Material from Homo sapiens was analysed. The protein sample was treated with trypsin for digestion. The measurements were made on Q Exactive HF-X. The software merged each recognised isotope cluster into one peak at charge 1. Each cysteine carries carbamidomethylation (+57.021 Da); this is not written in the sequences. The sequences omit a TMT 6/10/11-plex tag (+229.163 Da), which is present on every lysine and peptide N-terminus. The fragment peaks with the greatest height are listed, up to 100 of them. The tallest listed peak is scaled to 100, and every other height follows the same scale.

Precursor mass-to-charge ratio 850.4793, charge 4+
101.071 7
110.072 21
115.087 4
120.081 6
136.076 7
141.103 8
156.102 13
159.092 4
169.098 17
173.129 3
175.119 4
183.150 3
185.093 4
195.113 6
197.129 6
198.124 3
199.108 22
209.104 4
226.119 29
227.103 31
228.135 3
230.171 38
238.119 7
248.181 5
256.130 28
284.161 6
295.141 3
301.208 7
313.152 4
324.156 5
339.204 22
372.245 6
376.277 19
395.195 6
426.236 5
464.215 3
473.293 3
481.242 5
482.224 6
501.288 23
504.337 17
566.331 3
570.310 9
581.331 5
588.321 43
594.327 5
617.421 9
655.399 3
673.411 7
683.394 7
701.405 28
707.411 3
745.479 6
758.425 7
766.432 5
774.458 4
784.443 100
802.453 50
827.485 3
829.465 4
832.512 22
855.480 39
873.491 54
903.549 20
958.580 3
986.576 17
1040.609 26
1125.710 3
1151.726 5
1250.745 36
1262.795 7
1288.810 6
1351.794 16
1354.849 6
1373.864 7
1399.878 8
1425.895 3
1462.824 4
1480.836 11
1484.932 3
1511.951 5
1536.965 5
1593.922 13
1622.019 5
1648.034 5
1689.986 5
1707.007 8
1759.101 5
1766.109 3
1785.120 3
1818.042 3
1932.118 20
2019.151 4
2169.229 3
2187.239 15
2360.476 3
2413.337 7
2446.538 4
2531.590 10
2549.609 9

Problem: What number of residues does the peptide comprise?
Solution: 28 residues long.

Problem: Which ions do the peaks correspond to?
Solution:
Imm-Q	101.071
Imm-H	110.072
internal PA-CO	141.103
internal PA	169.098
internal SP	185.093
internal PQ-CO	198.124
internal TP	199.108
internal HA	209.104
internal PQ	226.119
internal PE	227.103
whole tag	230.171
internal PAS-H2O	238.119
internal PAS	256.130
internal SPQ-H2O	295.141
b1	301.208
internal SPQ	313.152
internal PEP	324.156
internal PQL	339.204
b2	372.245
y1	376.277
internal PEPA	395.195
internal SPQL	426.236
a3	473.293
internal PASPQ	481.242
internal PEPAS	482.224
b3	501.288
y2	504.337
b4-H2O	570.310
internal PQLLE	581.331
b4	588.321
internal PASPQL	594.327
y3	617.421
a5	673.411
b5-H2O	683.394
b5	701.405
y4	745.479
a6	774.458
b6-H2O	784.443
b6	802.453
y5	832.512
b7-H2O	855.480
b7	873.491
y6	903.549
a8	958.580
b8	986.576
y7	1040.609
y9	1250.745
y10	1351.794
y11-H2O	1462.824
y11	1480.836
y12	1593.922
y13-NH3	1689.986
y13	1707.007
y14-NH3	1818.042
y15	1932.118
y16	2019.151
y18-H2O	2169.229
y18	2187.239
y20	2413.337

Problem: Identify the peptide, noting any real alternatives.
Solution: AAESLTAIPEPASPQLLETPIHASQIQK (confidence 0.99)

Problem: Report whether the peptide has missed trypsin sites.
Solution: None.

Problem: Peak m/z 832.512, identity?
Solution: The peak at m/z 832.512 comes from y5, that is, the last 5 residues (SQIQK), charge 1+.

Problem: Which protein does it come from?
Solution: Mediator of DNA damage checkpoint protein 1 (MDC1, Q14676), residues 1763 to 1790.